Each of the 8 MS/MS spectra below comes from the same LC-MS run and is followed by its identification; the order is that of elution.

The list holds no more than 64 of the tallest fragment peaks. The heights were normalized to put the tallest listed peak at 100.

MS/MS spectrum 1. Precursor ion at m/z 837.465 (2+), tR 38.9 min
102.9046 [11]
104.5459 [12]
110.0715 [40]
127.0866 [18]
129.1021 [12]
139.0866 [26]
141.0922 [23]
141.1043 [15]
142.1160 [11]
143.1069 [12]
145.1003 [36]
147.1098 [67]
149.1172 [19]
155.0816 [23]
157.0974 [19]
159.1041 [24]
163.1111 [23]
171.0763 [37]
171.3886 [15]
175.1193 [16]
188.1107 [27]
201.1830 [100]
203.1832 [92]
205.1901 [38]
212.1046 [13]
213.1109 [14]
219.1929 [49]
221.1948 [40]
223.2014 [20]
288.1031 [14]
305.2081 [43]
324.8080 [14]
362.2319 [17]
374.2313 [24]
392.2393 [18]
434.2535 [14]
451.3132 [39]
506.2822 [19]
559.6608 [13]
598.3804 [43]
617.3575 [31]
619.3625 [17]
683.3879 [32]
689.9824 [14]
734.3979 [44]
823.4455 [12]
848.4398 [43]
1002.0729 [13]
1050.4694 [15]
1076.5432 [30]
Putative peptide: (itraq8)-SNLDNIDFK(itraq8) - confident, 99%
Annotated peaks:
102.9046 [11] ?
104.5459 [12] ?
110.0715 [40] ?
127.0866 [18] ?
129.1021 [12] ?
139.0866 [26] ?
141.0922 [23] ?
141.1043 [15] ?
142.1160 [11] ?
143.1069 [12] ?
145.1003 [36] ?
147.1098 [67] ?
149.1172 [19] ?
155.0816 [23] ?
157.0974 [19] ?
159.1041 [24] ?
163.1111 [23] ?
171.0763 [37] ?
171.3886 [15] ?
175.1193 [16] ?
188.1107 [27] ?
201.1830 [100] ?
203.1832 [92] ?
205.1901 [38] ?
212.1046 [13] ?
213.1109 [14] ?
219.1929 [49] ?
221.1948 [40] ?
223.2014 [20] ?
288.1031 [14] ?
305.2081 [43] intact tag
324.8080 [14] ?
362.2319 [17] ?
374.2313 [24] ?
392.2393 [18] b1
434.2535 [14] ?
451.3132 [39] y1
506.2822 [19] b2
559.6608 [13] ?
598.3804 [43] y2
617.3575 [31] ?
619.3625 [17] b3
683.3879 [32] ?
689.9824 [14] ?
734.3979 [44] b4
823.4455 [12] ?
848.4398 [43] b5
1002.0729 [13] ?
1050.4694 [15] ?
1076.5432 [30] b7

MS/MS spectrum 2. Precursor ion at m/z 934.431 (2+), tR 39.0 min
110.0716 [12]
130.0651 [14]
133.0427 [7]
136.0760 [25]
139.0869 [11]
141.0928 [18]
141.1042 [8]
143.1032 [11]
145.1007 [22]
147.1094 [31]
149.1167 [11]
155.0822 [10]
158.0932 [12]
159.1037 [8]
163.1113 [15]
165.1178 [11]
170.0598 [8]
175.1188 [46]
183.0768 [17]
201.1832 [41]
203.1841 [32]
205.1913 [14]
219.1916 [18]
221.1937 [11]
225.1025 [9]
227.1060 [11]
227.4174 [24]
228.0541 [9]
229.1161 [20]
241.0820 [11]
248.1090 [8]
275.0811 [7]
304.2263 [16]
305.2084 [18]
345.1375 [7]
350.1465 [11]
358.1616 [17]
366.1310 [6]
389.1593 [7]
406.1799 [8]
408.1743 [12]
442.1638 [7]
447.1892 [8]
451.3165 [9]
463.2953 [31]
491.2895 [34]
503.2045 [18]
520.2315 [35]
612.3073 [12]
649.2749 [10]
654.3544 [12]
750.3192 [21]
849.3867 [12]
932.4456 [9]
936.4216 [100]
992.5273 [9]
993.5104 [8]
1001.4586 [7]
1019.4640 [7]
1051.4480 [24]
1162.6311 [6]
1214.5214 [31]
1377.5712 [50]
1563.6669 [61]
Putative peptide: (itraq8)-WYYDSVTENC(cam)AR - confident, 99%
Annotated peaks:
110.0716 [12] ?
130.0651 [14] ?
133.0427 [7] Imm-C(cam)
136.0760 [25] Imm-Y
139.0869 [11] ?
141.0928 [18] ?
141.1042 [8] ?
143.1032 [11] ?
145.1007 [22] ?
147.1094 [31] ?
149.1167 [11] ?
155.0822 [10] ?
158.0932 [12] y1-NH3
159.1037 [8] ?
163.1113 [15] ?
165.1178 [11] ?
170.0598 [8] ?
175.1188 [46] y1
183.0768 [17] ?
201.1832 [41] ?
203.1841 [32] ?
205.1913 [14] ?
219.1916 [18] ?
221.1937 [11] ?
225.1025 [9] ?
227.1060 [11] ?
227.4174 [24] ?
228.0541 [9] ?
229.1161 [20] ?
241.0820 [11] ?
248.1090 [8] ?
275.0811 [7] internal-NC(cam)
304.2263 [16] ?
305.2084 [18] ?
345.1375 [7] internal-TEN
350.1465 [11] ?
358.1616 [17] ?
366.1310 [6] internal-YDS
389.1593 [7] y3-NH3
406.1799 [8] ?
408.1743 [12] ?
442.1638 [7] internal-YYD
447.1892 [8] ?
451.3165 [9] ?
463.2953 [31] a1
491.2895 [34] b1
503.2045 [18] y4-NH3
520.2315 [35] y4
612.3073 [12] ?
649.2749 [10] y5
654.3544 [12] b2
750.3192 [21] y6
849.3867 [12] y7
932.4456 [9] b4
936.4216 [100] y8
992.5273 [9] ?
993.5104 [8] ?
1001.4586 [7] b5-H2O
1019.4640 [7] b5
1051.4480 [24] y9
1162.6311 [6] ?
1214.5214 [31] y10
1377.5712 [50] y11
1563.6669 [61] ?

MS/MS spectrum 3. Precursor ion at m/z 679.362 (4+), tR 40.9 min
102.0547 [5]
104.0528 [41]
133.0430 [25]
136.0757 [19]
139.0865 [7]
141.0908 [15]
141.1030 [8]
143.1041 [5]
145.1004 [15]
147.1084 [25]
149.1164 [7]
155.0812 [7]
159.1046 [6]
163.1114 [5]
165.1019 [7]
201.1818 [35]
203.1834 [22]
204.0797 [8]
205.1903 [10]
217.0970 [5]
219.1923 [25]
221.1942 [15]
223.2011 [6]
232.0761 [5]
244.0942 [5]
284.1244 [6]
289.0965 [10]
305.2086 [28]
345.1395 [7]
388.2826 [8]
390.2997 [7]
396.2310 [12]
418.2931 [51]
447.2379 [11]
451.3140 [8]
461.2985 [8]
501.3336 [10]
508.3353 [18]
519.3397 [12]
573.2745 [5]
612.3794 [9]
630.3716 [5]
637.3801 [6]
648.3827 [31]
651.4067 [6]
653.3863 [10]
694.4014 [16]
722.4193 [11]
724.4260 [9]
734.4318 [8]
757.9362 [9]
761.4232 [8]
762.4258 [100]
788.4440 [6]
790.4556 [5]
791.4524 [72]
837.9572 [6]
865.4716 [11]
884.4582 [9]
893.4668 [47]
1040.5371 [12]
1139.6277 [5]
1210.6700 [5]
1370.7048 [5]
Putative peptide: (itraq8)-ITENMFC(cam)AGYK(itraq8)PGEGK(itraq8) - confident, 99%
Annotated peaks:
102.0547 [5] Imm-E
104.0528 [41] Imm-M
133.0430 [25] Imm-C(cam)
136.0757 [19] Imm-Y
139.0865 [7] ?
141.0908 [15] ?
141.1030 [8] ?
143.1041 [5] ?
145.1004 [15] ?
147.1084 [25] ?
149.1164 [7] ?
155.0812 [7] internal-PG
159.1046 [6] ?
163.1114 [5] ?
165.1019 [7] ?
201.1818 [35] ?
203.1834 [22] ?
204.0797 [8] internal-C(cam)A-CO
205.1903 [10] ?
217.0970 [5] ?
219.1923 [25] ?
221.1942 [15] ?
223.2011 [6] ?
232.0761 [5] internal-C(cam)A
244.0942 [5] ?
284.1244 [6] internal-PGE
289.0965 [10] internal-C(cam)AG
305.2086 [28] intact tag
345.1395 [7] internal-TEN
388.2826 [8] ?
390.2997 [7] a1
396.2310 [12] y5++
418.2931 [51] b1
447.2379 [11] ?
451.3140 [8] y1
461.2985 [8] ?
501.3336 [10] b2-H2O
508.3353 [18] y2
519.3397 [12] b2
573.2745 [5] ?
612.3794 [9] y6++
630.3716 [5] b3-H2O
637.3801 [6] y3
648.3827 [31] b3
651.4067 [6] ?
653.3863 [10] internal-GYK(itraq8)
694.4014 [16] y4
722.4193 [11] y8++
724.4260 [9] internal-AGYK(itraq8)
734.4318 [8] a4
757.9362 [9] y9++
761.4232 [8] ?
762.4258 [100] b4
788.4440 [6] ?
790.4556 [5] ?
791.4524 [72] y5
837.9572 [6] y10++
865.4716 [11] a5
884.4582 [9] ?
893.4668 [47] b5
1040.5371 [12] b6
1139.6277 [5] ?
1210.6700 [5] ?
1370.7048 [5] ?

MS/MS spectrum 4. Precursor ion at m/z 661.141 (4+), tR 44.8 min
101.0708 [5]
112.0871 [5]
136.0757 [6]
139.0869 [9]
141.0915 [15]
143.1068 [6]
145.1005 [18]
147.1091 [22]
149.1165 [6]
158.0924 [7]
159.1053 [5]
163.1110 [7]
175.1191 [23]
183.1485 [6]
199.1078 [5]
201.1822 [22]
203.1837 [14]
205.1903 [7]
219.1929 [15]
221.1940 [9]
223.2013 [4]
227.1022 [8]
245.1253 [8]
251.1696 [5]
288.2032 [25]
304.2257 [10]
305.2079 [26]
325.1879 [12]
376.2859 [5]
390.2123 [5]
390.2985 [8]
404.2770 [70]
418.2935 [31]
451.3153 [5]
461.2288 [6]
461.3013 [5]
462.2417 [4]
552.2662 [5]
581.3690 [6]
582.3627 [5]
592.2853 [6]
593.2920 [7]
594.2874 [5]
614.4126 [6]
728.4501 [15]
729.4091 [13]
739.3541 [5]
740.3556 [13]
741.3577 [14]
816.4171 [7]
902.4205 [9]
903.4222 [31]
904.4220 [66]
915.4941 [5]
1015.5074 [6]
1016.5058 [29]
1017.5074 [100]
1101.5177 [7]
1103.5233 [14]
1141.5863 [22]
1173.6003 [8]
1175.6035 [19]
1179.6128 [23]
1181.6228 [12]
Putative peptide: (itraq8)-VPLNVQLK(itraq8)PEVSPTQDIR - probable, 90%
Annotated peaks:
101.0708 [5] Imm-Q
112.0871 [5] Imm-R-NH3
136.0757 [6] ?
139.0869 [9] ?
141.0915 [15] ?
143.1068 [6] ?
145.1005 [18] ?
147.1091 [22] ?
149.1165 [6] ?
158.0924 [7] y1-NH3
159.1053 [5] ?
163.1110 [7] ?
175.1191 [23] y1
183.1485 [6] ?
199.1078 [5] ?
201.1822 [22] ?
203.1837 [14] ?
205.1903 [7] ?
219.1929 [15] ?
221.1940 [9] ?
223.2013 [4] ?
227.1022 [8] ?
245.1253 [8] ?
251.1696 [5] ?
288.2032 [25] y2
304.2257 [10] ?
305.2079 [26] ?
325.1879 [12] internal-PLN
376.2859 [5] a1
390.2123 [5] ?
390.2985 [8] ?
404.2770 [70] b1
418.2935 [31] ?
451.3153 [5] ?
461.2288 [6] ?
461.3013 [5] ?
462.2417 [4] ?
552.2662 [5] ?
581.3690 [6] ?
582.3627 [5] ?
592.2853 [6] ?
593.2920 [7] ?
594.2874 [5] ?
614.4126 [6] b3
728.4501 [15] b4
729.4091 [13] ?
739.3541 [5] ?
740.3556 [13] ?
741.3577 [14] ?
816.4171 [7] y7
902.4205 [9] ?
903.4222 [31] ?
904.4220 [66] ?
915.4941 [5] y8
1015.5074 [6] ?
1016.5058 [29] ?
1017.5074 [100] ?
1101.5177 [7] ?
1103.5233 [14] ?
1141.5863 [22] y10
1173.6003 [8] ?
1175.6035 [19] ?
1179.6128 [23] ?
1181.6228 [12] ?

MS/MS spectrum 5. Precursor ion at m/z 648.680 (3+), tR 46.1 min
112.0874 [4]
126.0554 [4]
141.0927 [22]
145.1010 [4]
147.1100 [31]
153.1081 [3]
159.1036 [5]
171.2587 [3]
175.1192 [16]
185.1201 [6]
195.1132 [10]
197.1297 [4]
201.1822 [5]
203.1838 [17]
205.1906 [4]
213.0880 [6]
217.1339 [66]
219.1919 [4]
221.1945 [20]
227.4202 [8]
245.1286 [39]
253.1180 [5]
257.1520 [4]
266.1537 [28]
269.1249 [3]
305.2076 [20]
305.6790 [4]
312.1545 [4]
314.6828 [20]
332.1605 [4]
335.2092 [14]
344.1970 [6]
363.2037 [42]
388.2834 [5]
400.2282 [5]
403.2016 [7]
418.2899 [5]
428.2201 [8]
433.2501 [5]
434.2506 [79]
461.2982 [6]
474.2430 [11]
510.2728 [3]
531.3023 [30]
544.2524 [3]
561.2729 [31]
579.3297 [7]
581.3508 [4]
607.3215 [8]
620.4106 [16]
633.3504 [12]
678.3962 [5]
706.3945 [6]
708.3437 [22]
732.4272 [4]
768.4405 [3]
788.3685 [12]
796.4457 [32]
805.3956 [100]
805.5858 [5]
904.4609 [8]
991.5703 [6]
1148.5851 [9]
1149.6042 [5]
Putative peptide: (itraq8)-EPPPAPFVPFSGGGQR - confident, 99%
Annotated peaks:
112.0874 [4] Imm-R-NH3
126.0554 [4] ?
141.0927 [22] ?
145.1010 [4] ?
147.1100 [31] ?
153.1081 [3] ?
159.1036 [5] ?
171.2587 [3] ?
175.1192 [16] y1
185.1201 [6] ?
195.1132 [10] internal-PP
197.1297 [4] internal-VP
201.1822 [5] ?
203.1838 [17] ?
205.1906 [4] ?
213.0880 [6] ?
217.1339 [66] internal-PF-CO
219.1919 [4] ?
221.1945 [20] ?
227.4202 [8] ?
245.1286 [39] internal-PF
253.1180 [5] ?
257.1520 [4] ?
266.1537 [28] ?
269.1249 [3] ?
305.2076 [20] ?
305.6790 [4] ?
312.1545 [4] ?
314.6828 [20] ?
332.1605 [4] internal-PFS
335.2092 [14] ?
344.1970 [6] internal-PFV
363.2037 [42] internal-PPPA
388.2834 [5] ?
400.2282 [5] ?
403.2016 [7] y8++
418.2899 [5] ?
428.2201 [8] ?
433.2501 [5] ?
434.2506 [79] b1
461.2982 [6] ?
474.2430 [11] y5
510.2728 [3] internal-PPAPF
531.3023 [30] b2
544.2524 [3] y6-NH3
561.2729 [31] y6
579.3297 [7] ?
581.3508 [4] ?
607.3215 [8] internal-PPPAPF
620.4106 [16] ?
633.3504 [12] ?
678.3962 [5] ?
706.3945 [6] ?
708.3437 [22] y7
732.4272 [4] ?
768.4405 [3] ?
788.3685 [12] y8-NH3
796.4457 [32] b5
805.3956 [100] y8
805.5858 [5] ?
904.4609 [8] y9
991.5703 [6] ?
1148.5851 [9] y11
1149.6042 [5] ?

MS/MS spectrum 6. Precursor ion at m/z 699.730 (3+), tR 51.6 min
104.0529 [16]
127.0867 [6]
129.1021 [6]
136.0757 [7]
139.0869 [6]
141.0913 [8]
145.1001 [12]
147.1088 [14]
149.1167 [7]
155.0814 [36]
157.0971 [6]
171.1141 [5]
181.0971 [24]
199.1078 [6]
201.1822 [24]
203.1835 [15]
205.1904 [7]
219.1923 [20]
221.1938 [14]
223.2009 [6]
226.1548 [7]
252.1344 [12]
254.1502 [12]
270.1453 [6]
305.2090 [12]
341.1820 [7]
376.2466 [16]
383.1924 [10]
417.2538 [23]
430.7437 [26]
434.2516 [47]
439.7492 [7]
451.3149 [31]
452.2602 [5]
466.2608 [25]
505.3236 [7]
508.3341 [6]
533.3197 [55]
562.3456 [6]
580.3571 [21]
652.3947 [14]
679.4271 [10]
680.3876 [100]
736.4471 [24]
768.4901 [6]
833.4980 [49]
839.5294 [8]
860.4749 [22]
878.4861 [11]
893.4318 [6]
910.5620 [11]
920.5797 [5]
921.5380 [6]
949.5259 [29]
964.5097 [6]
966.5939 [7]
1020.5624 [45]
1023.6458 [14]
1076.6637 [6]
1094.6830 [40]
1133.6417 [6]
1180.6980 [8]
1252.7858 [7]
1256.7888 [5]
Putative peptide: (itraq8)-EVFPTAALMPGVEK(itraq8) - confident, 99%
Annotated peaks:
104.0529 [16] Imm-M
127.0867 [6] internal-PG-CO
129.1021 [6] internal-GV-CO
136.0757 [7] ?
139.0869 [6] ?
141.0913 [8] ?
145.1001 [12] ?
147.1088 [14] ?
149.1167 [7] ?
155.0814 [36] internal-PG
157.0971 [6] internal-GV
171.1141 [5] ?
181.0971 [24] internal-PT-H2O
199.1078 [6] internal-PT
201.1822 [24] ?
203.1835 [15] ?
205.1904 [7] ?
219.1923 [20] ?
221.1938 [14] ?
223.2009 [6] ?
226.1548 [7] ?
252.1344 [12] internal-PTA-H2O
254.1502 [12] internal-PGV
270.1453 [6] internal-PTA
305.2090 [12] intact tag
341.1820 [7] internal-PTAA
376.2466 [16] ?
383.1924 [10] internal-PGVE
417.2538 [23] y5++
430.7437 [26] ?
434.2516 [47] b1
439.7492 [7] ?
451.3149 [31] y1
452.2602 [5] ?
466.2608 [25] ?
505.3236 [7] a2
508.3341 [6] ?
533.3197 [55] b2
562.3456 [6] y2-H2O
580.3571 [21] y2
652.3947 [14] a3
679.4271 [10] y3
680.3876 [100] b3
736.4471 [24] y4
768.4901 [6] ?
833.4980 [49] y5
839.5294 [8] ?
860.4749 [22] b5-H2O
878.4861 [11] b5
893.4318 [6] ?
910.5620 [11] ?
920.5797 [5] ?
921.5380 [6] ?
949.5259 [29] b6
964.5097 [6] ?
966.5939 [7] ?
1020.5624 [45] b7
1023.6458 [14] ?
1076.6637 [6] ?
1094.6830 [40] ?
1133.6417 [6] b8
1180.6980 [8] ?
1252.7858 [7] ?
1256.7888 [5] ?

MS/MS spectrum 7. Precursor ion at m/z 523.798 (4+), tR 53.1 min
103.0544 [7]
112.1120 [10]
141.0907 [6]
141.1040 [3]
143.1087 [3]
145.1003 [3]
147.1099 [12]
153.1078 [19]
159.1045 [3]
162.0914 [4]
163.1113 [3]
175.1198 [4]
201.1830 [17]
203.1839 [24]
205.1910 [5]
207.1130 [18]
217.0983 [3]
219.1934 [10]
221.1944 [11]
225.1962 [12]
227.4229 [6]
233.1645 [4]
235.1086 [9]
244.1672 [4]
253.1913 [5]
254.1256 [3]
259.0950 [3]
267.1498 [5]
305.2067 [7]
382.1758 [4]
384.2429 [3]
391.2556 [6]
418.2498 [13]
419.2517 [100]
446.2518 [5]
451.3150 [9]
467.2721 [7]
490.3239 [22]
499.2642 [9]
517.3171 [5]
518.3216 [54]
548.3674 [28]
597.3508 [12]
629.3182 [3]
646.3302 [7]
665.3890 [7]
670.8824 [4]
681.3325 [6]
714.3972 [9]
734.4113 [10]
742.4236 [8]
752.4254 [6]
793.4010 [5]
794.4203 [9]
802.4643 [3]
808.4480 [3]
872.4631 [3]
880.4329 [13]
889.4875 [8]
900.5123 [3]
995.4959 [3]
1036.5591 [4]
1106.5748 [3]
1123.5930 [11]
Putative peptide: (itraq8)-NVFSFFLNRDPK(itraq8) - confident, 99%
Annotated peaks:
103.0544 [7] ?
112.1120 [10] ?
141.0907 [6] ?
141.1040 [3] ?
143.1087 [3] ?
145.1003 [3] ?
147.1099 [12] ?
153.1078 [19] ?
159.1045 [3] ?
162.0914 [4] ?
163.1113 [3] ?
175.1198 [4] ?
201.1830 [17] ?
203.1839 [24] ?
205.1910 [5] ?
207.1130 [18] internal-FS-CO
217.0983 [3] internal-FS-H2O
219.1934 [10] ?
221.1944 [11] ?
225.1962 [12] ?
227.4229 [6] ?
233.1645 [4] ?
235.1086 [9] internal-FS
244.1672 [4] ?
253.1913 [5] ?
254.1256 [3] ?
259.0950 [3] ?
267.1498 [5] ?
305.2067 [7] ?
382.1758 [4] internal-FSF
384.2429 [3] ?
391.2556 [6] a1
418.2498 [13] ?
419.2517 [100] b1
446.2518 [5] ?
451.3150 [9] y1
467.2721 [7] y5++
490.3239 [22] a2
499.2642 [9] ?
517.3171 [5] ?
518.3216 [54] b2
548.3674 [28] y2
597.3508 [12] y7++
629.3182 [3] ?
646.3302 [7] ?
665.3890 [7] b3
670.8824 [4] y8++
681.3325 [6] ?
714.3972 [9] y9++
734.4113 [10] b4-H2O
742.4236 [8] ?
752.4254 [6] b4
793.4010 [5] ?
794.4203 [9] ?
802.4643 [3] y4-NH3
808.4480 [3] ?
872.4631 [3] ?
880.4329 [13] ?
889.4875 [8] ?
900.5123 [3] ?
995.4959 [3] ?
1036.5591 [4] ?
1106.5748 [3] ?
1123.5930 [11] ?

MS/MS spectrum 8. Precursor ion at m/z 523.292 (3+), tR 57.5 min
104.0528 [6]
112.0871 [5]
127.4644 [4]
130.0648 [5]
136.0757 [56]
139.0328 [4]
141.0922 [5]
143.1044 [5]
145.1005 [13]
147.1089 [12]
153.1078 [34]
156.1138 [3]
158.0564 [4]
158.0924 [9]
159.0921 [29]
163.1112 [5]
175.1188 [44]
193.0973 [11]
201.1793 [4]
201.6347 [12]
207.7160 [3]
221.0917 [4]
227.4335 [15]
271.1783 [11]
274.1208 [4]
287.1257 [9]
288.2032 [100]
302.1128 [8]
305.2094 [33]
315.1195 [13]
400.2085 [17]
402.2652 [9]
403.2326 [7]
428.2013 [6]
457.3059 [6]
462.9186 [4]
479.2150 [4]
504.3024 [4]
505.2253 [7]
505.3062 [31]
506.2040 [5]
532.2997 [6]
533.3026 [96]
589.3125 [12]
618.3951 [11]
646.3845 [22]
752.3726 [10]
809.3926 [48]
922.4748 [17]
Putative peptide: (itraq8)-PMILGYWDIR - confident, 99%
Annotated peaks:
104.0528 [6] Imm-M
112.0871 [5] Imm-R-NH3
127.4644 [4] ?
130.0648 [5] ?
136.0757 [56] Imm-Y
139.0328 [4] ?
141.0922 [5] ?
143.1044 [5] ?
145.1005 [13] ?
147.1089 [12] ?
153.1078 [34] ?
156.1138 [3] ?
158.0564 [4] ?
158.0924 [9] y1-NH3
159.0921 [29] Imm-W
163.1112 [5] ?
175.1188 [44] y1
193.0973 [11] internal-GY-CO
201.1793 [4] ?
201.6347 [12] ?
207.7160 [3] ?
221.0917 [4] internal-GY
227.4335 [15] ?
271.1783 [11] y2-NH3
274.1208 [4] internal-WD-CO
287.1257 [9] ?
288.2032 [100] y2
302.1128 [8] internal-WD
305.2094 [33] ?
315.1195 [13] ?
400.2085 [17] ?
402.2652 [9] b1
403.2326 [7] y3
428.2013 [6] ?
457.3059 [6] ?
462.9186 [4] ?
479.2150 [4] ?
504.3024 [4] ?
505.2253 [7] ?
505.3062 [31] a2
506.2040 [5] ?
532.2997 [6] ?
533.3026 [96] b2
589.3125 [12] y4
618.3951 [11] a3
646.3845 [22] b3
752.3726 [10] y5
809.3926 [48] y6
922.4748 [17] y7

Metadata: Sample organism: Capra hircus. Conditions of this sample: strain: Anhui white goat; material: ovary; itraq mix: prepubertal and pubertal ovaries. The proteins underwent trypsin digestion. Source instrument: Q Exactive HF.